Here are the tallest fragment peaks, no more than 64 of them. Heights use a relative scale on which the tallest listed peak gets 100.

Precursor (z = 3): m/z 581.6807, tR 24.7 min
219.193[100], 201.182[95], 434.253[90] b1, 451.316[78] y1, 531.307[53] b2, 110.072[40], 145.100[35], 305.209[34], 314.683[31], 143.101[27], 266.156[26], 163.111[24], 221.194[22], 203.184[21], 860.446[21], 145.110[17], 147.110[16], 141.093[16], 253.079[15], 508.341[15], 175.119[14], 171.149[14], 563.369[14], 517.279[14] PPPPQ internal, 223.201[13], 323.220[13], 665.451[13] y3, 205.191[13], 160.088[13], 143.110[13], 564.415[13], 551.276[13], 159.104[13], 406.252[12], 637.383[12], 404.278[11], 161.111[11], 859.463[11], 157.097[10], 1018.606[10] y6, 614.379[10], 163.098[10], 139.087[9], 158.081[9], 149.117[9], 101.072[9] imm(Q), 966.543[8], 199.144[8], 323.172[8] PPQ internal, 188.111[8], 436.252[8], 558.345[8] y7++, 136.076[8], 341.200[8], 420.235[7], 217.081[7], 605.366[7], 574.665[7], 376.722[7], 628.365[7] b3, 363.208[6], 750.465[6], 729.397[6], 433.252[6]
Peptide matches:
  (+304.21)-EPPPPQQTIK(+304.21): 99%
Formula: C65[13C]14H131N19[15N]2O22 | Calculated mass: 1742.0188 Da | Intensity explained: 24% | Cleavages seen: 6 of 9 | Precursor neutral mass: 1742.020 Da

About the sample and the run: The sample derives from Penaeus vannamei. Sample conditions: material: hepatopancreas; treatment: white spot syndrome virus infection; time: 12 h post infection. The proteins underwent trypsin digestion. Instrument = Q Exactive HF.